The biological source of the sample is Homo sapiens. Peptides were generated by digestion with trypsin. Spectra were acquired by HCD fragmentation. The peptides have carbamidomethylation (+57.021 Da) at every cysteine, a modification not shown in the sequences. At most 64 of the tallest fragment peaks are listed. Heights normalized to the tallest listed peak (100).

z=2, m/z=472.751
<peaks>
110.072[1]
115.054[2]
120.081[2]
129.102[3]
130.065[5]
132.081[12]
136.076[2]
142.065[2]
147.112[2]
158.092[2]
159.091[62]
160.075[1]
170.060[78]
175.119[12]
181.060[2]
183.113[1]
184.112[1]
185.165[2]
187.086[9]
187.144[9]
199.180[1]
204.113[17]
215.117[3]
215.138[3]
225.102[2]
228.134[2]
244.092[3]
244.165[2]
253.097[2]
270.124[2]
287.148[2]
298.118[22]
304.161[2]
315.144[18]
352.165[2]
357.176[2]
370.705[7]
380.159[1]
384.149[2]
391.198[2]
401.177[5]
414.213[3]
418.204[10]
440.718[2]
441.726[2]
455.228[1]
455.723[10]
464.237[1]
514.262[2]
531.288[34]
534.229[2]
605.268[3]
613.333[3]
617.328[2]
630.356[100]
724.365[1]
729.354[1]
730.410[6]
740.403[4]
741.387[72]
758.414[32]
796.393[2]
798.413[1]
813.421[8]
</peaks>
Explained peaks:
175.12 y1 +R
304.16 y2 +Q(deam)
418.20 y3 +N
531.29 y4 +I
630.36 y5 +V
758.41 y6 +Q
315.14 b2 +WQ
414.21 b3 +V
158.09 y1-17
401.18 y3-17
514.26 y4-17
613.33 y5-17
741.39 y6-17
298.12 b2-17
287.15 a2
464.24 parent-17(2+)
228.13 int. QV
244.09 int. NQ(deam)
357.18 int. INQ(deam)
159.09 imm(W)
Peptide: WQVINQ(deam)R
P(correct): 99%
Matched intensity: 63%
Bonds covered: 6 of 6
Measured neutral mass: 943.487 Da
Stretches of unproven order: none